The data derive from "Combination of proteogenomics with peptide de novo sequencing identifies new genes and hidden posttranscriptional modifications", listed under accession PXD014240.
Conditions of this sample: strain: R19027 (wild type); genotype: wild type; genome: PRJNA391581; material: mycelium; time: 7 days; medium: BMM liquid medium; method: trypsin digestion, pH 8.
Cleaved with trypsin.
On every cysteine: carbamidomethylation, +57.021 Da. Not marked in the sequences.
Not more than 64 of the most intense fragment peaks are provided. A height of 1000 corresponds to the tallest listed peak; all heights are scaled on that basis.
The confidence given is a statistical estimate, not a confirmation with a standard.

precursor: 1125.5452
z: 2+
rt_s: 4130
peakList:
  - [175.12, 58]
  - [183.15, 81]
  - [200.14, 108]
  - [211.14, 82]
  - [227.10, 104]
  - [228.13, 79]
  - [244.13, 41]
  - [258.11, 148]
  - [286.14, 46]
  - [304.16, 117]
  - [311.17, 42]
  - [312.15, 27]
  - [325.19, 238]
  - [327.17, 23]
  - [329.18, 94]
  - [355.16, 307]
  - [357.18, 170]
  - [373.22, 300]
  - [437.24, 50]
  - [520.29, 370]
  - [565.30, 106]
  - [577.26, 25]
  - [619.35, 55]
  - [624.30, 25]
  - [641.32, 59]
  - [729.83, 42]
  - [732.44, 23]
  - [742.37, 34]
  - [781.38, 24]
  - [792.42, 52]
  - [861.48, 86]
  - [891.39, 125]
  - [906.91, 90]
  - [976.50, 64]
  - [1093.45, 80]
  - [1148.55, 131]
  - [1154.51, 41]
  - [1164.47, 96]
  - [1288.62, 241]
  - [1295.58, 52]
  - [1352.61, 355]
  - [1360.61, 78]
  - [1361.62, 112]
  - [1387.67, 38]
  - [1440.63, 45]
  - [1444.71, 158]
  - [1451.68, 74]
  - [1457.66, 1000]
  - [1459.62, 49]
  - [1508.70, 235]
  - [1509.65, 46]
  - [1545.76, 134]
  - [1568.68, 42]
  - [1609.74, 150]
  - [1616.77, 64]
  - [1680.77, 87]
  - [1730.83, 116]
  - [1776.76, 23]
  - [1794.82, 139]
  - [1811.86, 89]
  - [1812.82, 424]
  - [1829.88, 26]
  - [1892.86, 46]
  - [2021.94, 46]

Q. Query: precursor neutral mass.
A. 2249.076 Da, where the mass equals 2 times (m/z − 1.00728).

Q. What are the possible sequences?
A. ADAVVNATGVGM(ox)GDDELVFPTR (prob. 99%)

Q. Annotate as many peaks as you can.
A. [(175.12, "y1"), (258.11, "b3"), (286.14, "internal DAV"), (329.18, "a4"), (357.18, "b4"), (373.22, "y3"), (520.29, "y4"), (619.35, "y5"), (624.30, "b7-NH3"), (641.32, "b7"), (732.44, "y6"), (742.37, "b8"), (781.38, "b9-H2O"), (861.48, "y7"), (976.50, "y8"), (1148.55, "y10"), (1288.62, "y12-CH4SO"), (1295.58, "y11"), (1352.61, "y12"), (1387.67, "y13-CH4SO"), (1444.71, "y14-CH4SO"), (1451.68, "y13"), (1508.70, "y14"), (1609.74, "y15"), (1680.77, "y16"), (1730.83, "y17-CH4SO"), (1794.82, "y17"), (1829.88, "y18-CH4SO")]
Further peaks fit a co-eluting peptide: NLPLPEQPPVASDWQSADER/2 at m/z 1125.05, with b2 228.13, y2 304.16, b3 325.19, y5 577.26, b7 792.42, y7 891.39, y9 1093.45, y12 1360.61, y13 1457.66, y18 2021.94